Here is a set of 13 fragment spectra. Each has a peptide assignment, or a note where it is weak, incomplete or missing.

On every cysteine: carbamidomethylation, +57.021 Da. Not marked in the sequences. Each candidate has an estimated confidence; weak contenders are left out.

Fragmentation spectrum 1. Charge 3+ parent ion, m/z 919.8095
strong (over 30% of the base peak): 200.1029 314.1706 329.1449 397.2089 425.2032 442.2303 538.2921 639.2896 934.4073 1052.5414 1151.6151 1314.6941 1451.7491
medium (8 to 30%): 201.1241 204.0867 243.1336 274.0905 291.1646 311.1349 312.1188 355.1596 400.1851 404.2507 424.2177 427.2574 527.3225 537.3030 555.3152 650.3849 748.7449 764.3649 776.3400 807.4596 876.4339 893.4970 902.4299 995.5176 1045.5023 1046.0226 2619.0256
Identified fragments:
mz,ion
425.2032,b4-NH3
329.1449,b3
1052.5414,y10
200.1029,b2
1314.6941,y12
1451.7491,y13
639.2896,internal PGAEFH
314.1706,internal AEL
1151.6151,y11
538.2921,b5-NH3
442.2303,b4
424.2177,b4-H2O
537.3030,b5-H2O
555.3152,b5
243.1336,internal EL
893.4970,b9
311.1349,b3-H2O
312.1188,b3-NH3
427.2574,internal AELL
355.1596,internal PGAE
650.3849,b6-H2O
995.5176,y9
1045.5023,y19(2+)
Match: QAELLLPGAEFHHYVGGPTETHVVR (90%)
Mods: none | Intensity explained: 73% | Bonds covered: 11 of 24 | Organism: Homo sapiens

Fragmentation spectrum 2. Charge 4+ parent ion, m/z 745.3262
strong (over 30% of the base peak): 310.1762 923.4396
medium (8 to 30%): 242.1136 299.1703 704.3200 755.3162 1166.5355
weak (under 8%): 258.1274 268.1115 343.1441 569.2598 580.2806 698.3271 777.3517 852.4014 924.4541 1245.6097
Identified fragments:
mz,ion
310.1762,y2
777.3517,y12(2+)
Match: METSSMLSSLNDECKSDNYIEPHYK (60%)

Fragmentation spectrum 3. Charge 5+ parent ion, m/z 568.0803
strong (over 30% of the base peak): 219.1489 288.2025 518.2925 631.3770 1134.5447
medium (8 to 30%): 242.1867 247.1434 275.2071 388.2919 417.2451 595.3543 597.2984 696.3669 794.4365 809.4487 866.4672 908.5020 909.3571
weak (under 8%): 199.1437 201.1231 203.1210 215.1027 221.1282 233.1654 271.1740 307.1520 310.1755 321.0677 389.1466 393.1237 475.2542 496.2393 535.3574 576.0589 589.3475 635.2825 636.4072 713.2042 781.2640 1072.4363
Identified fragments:
mz,ion
518.2925,b5
631.3770,y5
288.2025,y2
794.4365,y6
417.2451,y3
475.2542,internal VFLD
271.1740,y2-NH3
389.1466,internal LDC
233.1654,a2
Match: FISLGEACKKVFLDCCNYITELR (60%)

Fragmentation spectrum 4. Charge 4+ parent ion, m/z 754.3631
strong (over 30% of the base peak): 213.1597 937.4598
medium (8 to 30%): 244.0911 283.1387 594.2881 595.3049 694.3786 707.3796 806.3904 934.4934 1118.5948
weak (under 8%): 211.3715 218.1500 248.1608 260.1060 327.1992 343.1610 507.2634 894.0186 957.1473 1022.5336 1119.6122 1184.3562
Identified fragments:
mz,ion
707.3796,y6
1118.5948,y11
594.2881,y5
283.1387,internal PGQ
934.4934,y9
248.1608,y2
507.2634,y4
Match: VVVCQEHSCKPGQVCQPSGGILSCVTK (60%)

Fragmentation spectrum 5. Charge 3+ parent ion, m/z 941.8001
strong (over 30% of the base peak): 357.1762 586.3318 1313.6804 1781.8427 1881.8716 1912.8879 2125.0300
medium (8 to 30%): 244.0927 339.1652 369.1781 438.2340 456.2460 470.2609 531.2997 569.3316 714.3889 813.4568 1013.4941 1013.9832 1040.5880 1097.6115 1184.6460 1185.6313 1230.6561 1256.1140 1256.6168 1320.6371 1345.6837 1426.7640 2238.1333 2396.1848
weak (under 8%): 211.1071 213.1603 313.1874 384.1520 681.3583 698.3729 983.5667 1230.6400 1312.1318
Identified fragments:
mz,ion
2125.0300,y19
357.1762,internal IQD
1781.8427,y16
1912.8879,y17
1230.6561,y11
1256.6168,y23(2+) iso1
1013.4941,y18(2+)
2238.1333,y20
244.0927,internal DGA
2396.1848,y22
1345.6837,y12
1256.1140,y23(2+)
531.2997,y4
313.1874,b3
681.3583,b7-H2O
Match: AIQDGTIVLMGTYDDGATKLNDEARR (90%)
Mods: none | Intensity explained: 42% | Bonds covered: 10 of 25 | Organism: Homo sapiens

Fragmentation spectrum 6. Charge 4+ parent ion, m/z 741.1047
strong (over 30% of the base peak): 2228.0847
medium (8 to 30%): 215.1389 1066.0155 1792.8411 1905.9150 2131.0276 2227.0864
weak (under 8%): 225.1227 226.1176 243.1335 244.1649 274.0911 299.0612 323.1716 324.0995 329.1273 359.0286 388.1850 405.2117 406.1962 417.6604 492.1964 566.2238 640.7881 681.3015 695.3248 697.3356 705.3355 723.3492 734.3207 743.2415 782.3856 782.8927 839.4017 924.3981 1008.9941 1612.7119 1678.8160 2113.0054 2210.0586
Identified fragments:
mz,ion
2228.0847,y19
1792.8411,y15
1066.0155,y18(2+)
1905.9150,y16
2131.0276,y18
215.1389,a2
695.3248,y5
2210.0586,y19-H2O
243.1335,b2
697.3356,y11(2+)
839.4017,y14(2+)
323.1716,internal PPQ
2113.0054,y18-H2O
329.1273,internal CPA
782.8927,y13(2+) iso1
734.3207,b6
782.3856,y13(2+)
226.1176,internal PQ
640.7881,y10(2+)
324.0995,internal YC
406.1962,b3
566.2238,b4
388.1850,b3-H2O
225.1227,b2-H2O
Match: EIYCPAPPQIDNGIIQGERDHYGYR (99%)
Mods: only the fixed ones | Intensity explained: 85% | Bonds covered: 12 of 24 | Organism: Homo sapiens

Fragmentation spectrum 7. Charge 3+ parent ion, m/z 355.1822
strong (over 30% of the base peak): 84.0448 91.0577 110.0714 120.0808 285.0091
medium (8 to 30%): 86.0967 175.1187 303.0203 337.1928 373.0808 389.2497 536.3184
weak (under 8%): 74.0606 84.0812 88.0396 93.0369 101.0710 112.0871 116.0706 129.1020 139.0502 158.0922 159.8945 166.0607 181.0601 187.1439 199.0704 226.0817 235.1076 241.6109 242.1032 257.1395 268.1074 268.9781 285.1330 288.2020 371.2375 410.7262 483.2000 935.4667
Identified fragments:
mz,ion
110.0714,immonium H
84.0448,immonium Q-NH3
120.0808,immonium F
536.3184,y4
175.1187,y1
389.2497,y3
337.1928,y5(2+)
86.0967,immonium L/I
288.2020,y2
88.0396,immonium D
101.0710,a1
226.0817,b2-H2O
74.0606,immonium T
935.4667,y7
410.7262,y6(2+)
158.0922,y1-NH3
112.0871,immonium R-NH3
371.2375,y3-H2O
Match: QDFHFTLR (99%)
Mods: none | Intensity explained: 43% | Bonds covered: 7 of 7 | Organism: Homo sapiens

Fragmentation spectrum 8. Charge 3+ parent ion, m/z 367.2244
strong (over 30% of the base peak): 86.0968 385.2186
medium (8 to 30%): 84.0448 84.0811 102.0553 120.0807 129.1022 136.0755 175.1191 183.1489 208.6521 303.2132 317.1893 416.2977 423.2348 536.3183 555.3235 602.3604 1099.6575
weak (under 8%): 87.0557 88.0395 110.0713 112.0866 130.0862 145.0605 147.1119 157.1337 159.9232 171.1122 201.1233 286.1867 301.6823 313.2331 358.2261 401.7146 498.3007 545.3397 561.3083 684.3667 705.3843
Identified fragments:
mz,ion
86.0968,immonium L/I
385.2186,b3
102.0553,immonium E
175.1191,y1
416.2977,y3
303.2132,y2
1099.6575,parent
84.0811,immonium K-NH3
84.0448,immonium E-H2O
208.6521,y3(2+)
602.3604,y5
555.3235,b5
88.0395,immonium D
498.3007,b4
301.6823,y5(2+)
112.0866,immonium R-NH3
684.3667,b6
171.1122,internal LG
545.3397,y4
286.1867,y2-NH3
358.2261,y6(2+)
Match: RLDLGELKR (99%)
Mods: none | Intensity explained: 72% | Bonds covered: 6 of 8

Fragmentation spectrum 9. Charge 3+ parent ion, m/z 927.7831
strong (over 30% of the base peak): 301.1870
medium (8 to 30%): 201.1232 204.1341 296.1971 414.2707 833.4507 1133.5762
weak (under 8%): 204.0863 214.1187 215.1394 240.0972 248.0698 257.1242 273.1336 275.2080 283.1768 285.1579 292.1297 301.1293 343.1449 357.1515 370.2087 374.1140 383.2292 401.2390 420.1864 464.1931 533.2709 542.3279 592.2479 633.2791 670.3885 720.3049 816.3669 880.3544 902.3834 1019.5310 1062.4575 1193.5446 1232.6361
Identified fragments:
mz,ion
301.1870,y3
204.1341,y2
1133.5762,y9
201.1232,b2
414.2707,y4
296.1971,b3-H2O
833.4507,y7
1232.6361,y10
420.1864,internal YQQ
670.3885,y6
248.0698,internal SC
1019.5310,y8
357.1515,internal GNNA
301.1293,internal NW
1193.5446,b12
257.1242,internal QQ
383.2292,b4-H2O
401.2390,b4
292.1297,internal YQ
283.1768,y3-H2O
273.1336,internal NW-CO
533.2709,internal YQQL
542.3279,y5
1062.4575,b11-H2O
592.2479,internal NWYQ
215.1394,internal TI
214.1187,internal VN
370.2087,internal QQL
464.1931,internal NWY
285.1579,internal NIG
Match: VTISCSGSSSNIGNNAVNWYQQLPGK (90%)
Mods: only the fixed ones | Intensity explained: 93% | Bonds covered: 12 of 25 | Organism: Homo sapiens

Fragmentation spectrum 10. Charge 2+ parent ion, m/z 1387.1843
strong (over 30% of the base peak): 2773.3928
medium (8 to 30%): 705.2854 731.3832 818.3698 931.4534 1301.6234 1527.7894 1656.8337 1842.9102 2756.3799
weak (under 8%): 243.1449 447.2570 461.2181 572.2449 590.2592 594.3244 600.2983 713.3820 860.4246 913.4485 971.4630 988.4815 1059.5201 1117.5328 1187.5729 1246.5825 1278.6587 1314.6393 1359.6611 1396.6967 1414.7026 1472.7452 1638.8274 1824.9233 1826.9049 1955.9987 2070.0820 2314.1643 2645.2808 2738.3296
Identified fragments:
mz,ion
1842.9102,y15
931.4534,b9
818.3698,b8
705.2854,b7
1527.7894,y13
731.3832,y6
1301.6234,y11
1656.8337,y14
1414.7026,y12
1059.5201,y9
594.3244,y5
447.2570,y4
1246.5825,b11
1955.9987,y16
590.2592,b6
1117.5328,b10
1359.6611,b12
1472.7452,b13
860.4246,y7
988.4815,y8
1187.5729,y10
461.2181,b5
1638.8274,y14-H2O
243.1449,internal GGK
913.4485,b9-H2O
572.2449,b6-H2O
1396.6967,y12-H2O
971.4630,y8-NH3
Match: SMGGKEDLIWELLNQAQEHFGKDK (99%)
Mods: none | Intensity explained: 55% | Bonds covered: 16 of 23 | Organism: Homo sapiens

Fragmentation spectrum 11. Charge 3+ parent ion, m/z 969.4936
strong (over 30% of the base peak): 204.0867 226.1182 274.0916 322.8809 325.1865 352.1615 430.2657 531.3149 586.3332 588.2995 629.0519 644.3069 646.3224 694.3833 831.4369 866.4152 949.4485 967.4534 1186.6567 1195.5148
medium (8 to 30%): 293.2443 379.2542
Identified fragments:
mz,ion
967.4534,b9
226.1182,internal PQ
352.1615,b3
831.4369,y7
1186.6567,y10
866.4152,b8
694.3833,y6
949.4485,b9-H2O
430.2657,y4
531.3149,y5
325.1865,internal PQV
646.3224,b12(2+)
Match: VDHESLNATPQVAMQVLEIHYTPSVK (90%)
Mods: none | Intensity explained: 60% | Bonds covered: 9 of 25 | Organism: Homo sapiens

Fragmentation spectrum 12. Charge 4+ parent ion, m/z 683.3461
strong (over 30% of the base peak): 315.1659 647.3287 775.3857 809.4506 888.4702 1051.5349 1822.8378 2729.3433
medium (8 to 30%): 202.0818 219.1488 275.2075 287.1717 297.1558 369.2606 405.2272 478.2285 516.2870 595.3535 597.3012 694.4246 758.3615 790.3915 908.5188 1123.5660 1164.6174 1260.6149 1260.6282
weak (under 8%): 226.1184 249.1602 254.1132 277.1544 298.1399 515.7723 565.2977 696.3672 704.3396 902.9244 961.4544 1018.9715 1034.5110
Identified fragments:
mz,ion
809.4506,y7
1822.8378,b16
315.1659,b3
202.0818,b2
297.1558,b3-H2O
405.2272,y7(2+)
908.5188,y8
287.1717,a3
298.1399,b3-NH3
696.3672,y6
961.4544,b17(2+)
902.9244,b16-H2O(2+)
Match: NSIAMQEQMLACKGFLVIGYSLEK (60%)

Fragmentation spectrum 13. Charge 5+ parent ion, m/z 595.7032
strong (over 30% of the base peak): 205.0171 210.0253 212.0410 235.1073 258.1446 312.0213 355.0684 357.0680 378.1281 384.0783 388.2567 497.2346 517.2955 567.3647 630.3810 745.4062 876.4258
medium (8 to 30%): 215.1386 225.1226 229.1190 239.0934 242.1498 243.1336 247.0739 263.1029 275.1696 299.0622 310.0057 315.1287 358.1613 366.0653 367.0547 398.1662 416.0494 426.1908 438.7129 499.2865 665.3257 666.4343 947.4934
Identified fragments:
mz,ion
745.4062,y6
517.2955,y4
388.2567,y3
630.3810,y5
258.1446,y2-NH3
497.2346,b5-H2O
499.2865,y4-H2O
275.1696,y2
398.1662,b4-H2O
315.1287,b3
358.1613,internal DLE
947.4934,y8
Match: ADQTVLTEDEKKELENLAAMDLELQK (90%)
Mods: none | Intensity explained: 30% | Bonds covered: 7 of 25 | Organism: Homo sapiens

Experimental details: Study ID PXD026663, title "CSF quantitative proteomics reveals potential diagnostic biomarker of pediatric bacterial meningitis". The sample originates from Homo sapiens. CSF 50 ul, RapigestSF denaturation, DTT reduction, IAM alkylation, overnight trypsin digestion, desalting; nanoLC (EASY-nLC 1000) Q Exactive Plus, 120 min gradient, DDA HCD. Cleavage enzyme: trypsin. Note that fragments of known charge are reported as if singly charged.